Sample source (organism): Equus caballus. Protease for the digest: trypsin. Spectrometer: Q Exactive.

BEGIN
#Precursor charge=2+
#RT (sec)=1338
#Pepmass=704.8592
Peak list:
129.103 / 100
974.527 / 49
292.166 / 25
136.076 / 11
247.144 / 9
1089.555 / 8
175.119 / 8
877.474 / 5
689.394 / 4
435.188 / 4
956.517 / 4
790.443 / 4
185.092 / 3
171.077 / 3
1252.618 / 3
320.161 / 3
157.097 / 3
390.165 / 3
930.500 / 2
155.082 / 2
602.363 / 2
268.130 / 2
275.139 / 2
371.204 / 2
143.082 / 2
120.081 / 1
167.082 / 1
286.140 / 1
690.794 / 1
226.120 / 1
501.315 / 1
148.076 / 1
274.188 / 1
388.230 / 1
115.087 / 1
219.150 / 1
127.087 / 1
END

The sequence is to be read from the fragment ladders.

A precursor at m/z 704.8592 with charge 2+ means a neutral mass of 1407.704 Da.

y ladder, starting at 19.018 for water plus a proton, read from the C-terminus:
y1 175.119: +156.101 = R
y2 274.188: +99.069 = V
y3 388.230: +114.042 = N
y4 501.315: +113.085 = L/I
y5 602.363: +101.048 = T
y6 689.394: +87.031 = S
y7 790.443: +101.049 = T
y8 877.474: +87.031 = S
y9 974.527: +97.053 = P
y10 1089.555: +115.028 = D
y11 1252.618: +163.063 = Y
From the last y ion up to MH+: 156.09 = V with the terminal +57.02

Start at 1.007 (a proton) and follow the b series from the N-terminus:
b1 157.097: +156.090 = V with the terminal +57.02
b2 320.161: +163.064 = Y
b3 435.188: +115.027 = D

Matched to (cam)-VYDPSTSTLNVR, 1407.699 Da calc. The masses do not tell L from I, so that choice is not read from the ladders.

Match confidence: very likely, 90%
Annotated peaks: 129.103 (a1+) | 136.076 (immonium Y) | 157.097 (b1+) | 167.082 (PS-H2O internal) | 175.119 (y1+) | 185.092 (PS internal) | 268.130 (PST-H2O internal) | 274.188 (y2+) | 286.140 (PST internal) | 292.166 (a2+) | 320.161 (b2+) | 371.204 (y3-NH3+) | 388.230 (y3+) | 435.188 (b3+) | 501.315 (y4+) | 602.363 (y5+) | 689.394 (y6+) | 790.443 (y7+) | 877.474 (y8+) | 956.517 (y9-H2O+) | 974.527 (y9+) | 1089.555 (y10+) | 1252.618 (y11+)